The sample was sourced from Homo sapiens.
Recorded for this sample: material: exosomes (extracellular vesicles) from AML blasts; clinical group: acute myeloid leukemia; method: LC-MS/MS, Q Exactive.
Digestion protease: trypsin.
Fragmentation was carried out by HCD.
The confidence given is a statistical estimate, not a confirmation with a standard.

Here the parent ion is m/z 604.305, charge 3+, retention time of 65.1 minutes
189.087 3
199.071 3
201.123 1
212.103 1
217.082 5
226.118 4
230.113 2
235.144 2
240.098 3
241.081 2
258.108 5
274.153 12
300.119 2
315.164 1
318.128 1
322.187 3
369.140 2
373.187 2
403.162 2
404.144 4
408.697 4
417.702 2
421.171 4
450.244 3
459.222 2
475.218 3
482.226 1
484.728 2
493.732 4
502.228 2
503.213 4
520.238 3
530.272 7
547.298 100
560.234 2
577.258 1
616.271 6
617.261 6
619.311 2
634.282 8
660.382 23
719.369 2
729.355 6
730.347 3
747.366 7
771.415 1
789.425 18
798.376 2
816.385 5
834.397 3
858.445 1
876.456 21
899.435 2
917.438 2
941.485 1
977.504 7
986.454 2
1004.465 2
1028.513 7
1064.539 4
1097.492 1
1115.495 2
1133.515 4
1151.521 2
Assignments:
322.187: y2
450.244: y3
547.298: y4
274.153: y4²⁺
660.382: y5
789.425: y6
876.456: y7
977.504: y8
1064.539: y9
258.108: b2
421.171: b3
520.238: b4
577.258: b5
634.282: b6
747.366: b7
834.397: b8
1151.521: b11
530.272: y4-NH3
771.415: y6-H2O
858.445: y7-H2O
240.098: b2-H2O
241.081: b2-NH3
403.162: b3-H2O
404.144: b3-NH3
502.228: b4-H2O
503.213: b4-NH3
560.234: b5-NH3
616.271: b6-H2O
617.261: b6-NH3
729.355: b7-H2O
730.347: b7-NH3
816.385: b8-H2O
917.438: b9-H2O
1004.465: b10-H2O
1133.515: b11-H2O
230.113: a2
719.369: a7
189.087: int ST
199.071: int SE-H2O
201.123: int LS
217.082: int SE
226.118: int PQ
300.119: int TSE-H2O
315.164: int GGLS
318.128: int TSE
373.187: int PQF
Sequence: QEYVGGLSTSEIPQFR
Confidence in the match: 0.99
Other candidates: none
Mods: none
Share of listed intensity explained: 88%
Backbone bonds with an ion: 13 of 15
Observed mass: 1809.893 Da
Residues whose order the peaks leave open: Q1-E2, F15-R16